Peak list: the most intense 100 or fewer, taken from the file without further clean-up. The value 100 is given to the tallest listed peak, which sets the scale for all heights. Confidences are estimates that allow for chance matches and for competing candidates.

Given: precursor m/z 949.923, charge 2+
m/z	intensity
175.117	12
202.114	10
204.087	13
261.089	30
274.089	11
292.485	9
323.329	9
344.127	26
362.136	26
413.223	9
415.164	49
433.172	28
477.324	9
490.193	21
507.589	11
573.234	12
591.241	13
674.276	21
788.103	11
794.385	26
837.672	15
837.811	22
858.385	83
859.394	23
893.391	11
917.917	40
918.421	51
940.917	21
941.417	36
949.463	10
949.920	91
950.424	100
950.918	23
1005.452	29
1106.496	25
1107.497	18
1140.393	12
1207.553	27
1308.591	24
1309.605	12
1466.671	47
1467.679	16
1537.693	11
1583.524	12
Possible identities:
1. (ac)-AM(ox)TAGTTTTFPM(ox)SNHTR	confident, 99%
Modifications: acetylation on the N-terminus, oxidation on M2 and oxidation on M12
Chemical formula: C77H123N23O29S2
Calculated monoisotopic mass: 1897.8298 Da
Bond coverage: 12 of 16
Precursor neutral mass: 1897.831 Da
Stretches of unproven order: P11-N14, H15-T16
Peak annotations: {"175.117": "y1+", "413.223": "y3+", "858.385": "y7+", "1005.452": "y8+", "1106.496": "y9+", "1207.553": "y10+", "1308.591": "y11+", "1466.671": "y13+", "1537.693": "y14+", "893.391": "y16++", "261.089": "b2+", "362.136": "b3+", "433.172": "b4+", "490.193": "b5+", "591.241": "b6+", "794.385": "y7-CH4SO+", "344.127": "b3-H2O+", "415.164": "b4-H2O+", "573.234": "b6-H2O+", "674.276": "b7-H2O+", "917.917": "precursor-CH4SO++", "940.917": "precursor-H2O++", "949.920": "precursor++", "859.394": "y7+ isotope", "918.421": "precursor-CH4SO++ isotope", "941.417": "precursor-H2O++ isotope", "950.424": "precursor++ isotope", "950.918": "precursor++ 2nd isotope", "1107.497": "y9+ isotope", "1309.605": "y11+ isotope", "1467.679": "y13+ isotope"}

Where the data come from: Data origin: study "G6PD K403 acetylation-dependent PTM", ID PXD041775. Source species: Homo sapiens. Sample details: strain: HEK293T; material: immunoprecipitated Flag-tagged G6PD (gel band); extract: anti-Flag immunoprecipitation, in-gel tryptic digest. Digestion of the proteins employed trypsin. Instrument: Q Exactive, HCD.